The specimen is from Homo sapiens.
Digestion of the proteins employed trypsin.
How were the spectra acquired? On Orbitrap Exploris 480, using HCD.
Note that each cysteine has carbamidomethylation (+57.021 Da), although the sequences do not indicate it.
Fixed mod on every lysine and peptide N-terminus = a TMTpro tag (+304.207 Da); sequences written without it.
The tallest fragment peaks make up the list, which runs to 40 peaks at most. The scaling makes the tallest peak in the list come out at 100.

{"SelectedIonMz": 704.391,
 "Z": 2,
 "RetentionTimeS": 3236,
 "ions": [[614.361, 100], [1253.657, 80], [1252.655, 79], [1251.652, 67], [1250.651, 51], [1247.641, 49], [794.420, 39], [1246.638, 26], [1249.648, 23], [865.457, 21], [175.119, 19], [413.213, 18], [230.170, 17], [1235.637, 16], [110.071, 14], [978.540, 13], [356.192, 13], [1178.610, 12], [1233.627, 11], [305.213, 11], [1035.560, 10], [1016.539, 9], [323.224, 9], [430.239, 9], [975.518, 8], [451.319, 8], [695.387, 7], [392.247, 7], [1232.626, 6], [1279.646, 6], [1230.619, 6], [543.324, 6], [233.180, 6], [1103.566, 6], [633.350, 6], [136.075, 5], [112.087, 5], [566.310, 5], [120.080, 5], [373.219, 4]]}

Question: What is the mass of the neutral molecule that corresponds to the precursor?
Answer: From (m/z − 1.00728) × 2 we get 1406.767 Da.

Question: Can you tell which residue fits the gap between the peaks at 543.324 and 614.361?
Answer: The interval measures 71.037 and matches alanine (A), residue mass 71.037.

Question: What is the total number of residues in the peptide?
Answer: Residue count: 11.

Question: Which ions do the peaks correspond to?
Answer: 175.119 (y_1), 373.219 (y_3), 430.239 (y_4), 543.324 (y_5), 614.361 (y_6), 1016.539 (y_10), 392.247 (b_1), 566.310 (b_3), 794.420 (b_5), 865.457 (b_6), 978.540 (b_7), 1035.560 (b_8), 356.192 (y_3-NH3), 413.213 (y_4-NH3), 695.387 (p-H2O 2+), 112.087 (Imm-R-NH3), 305.213 (tag ion)

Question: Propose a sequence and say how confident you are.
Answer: SSSLDALGPTR (prob. 99%)

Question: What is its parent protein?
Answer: Uncharacterized protein C1orf198 (C1orf198, Q9H425), residues 173 to 183.

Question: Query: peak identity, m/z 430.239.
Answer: You are looking at y_4 at m/z 430.239, which corresponds to the last 4 residues (GPTR), charge 1+.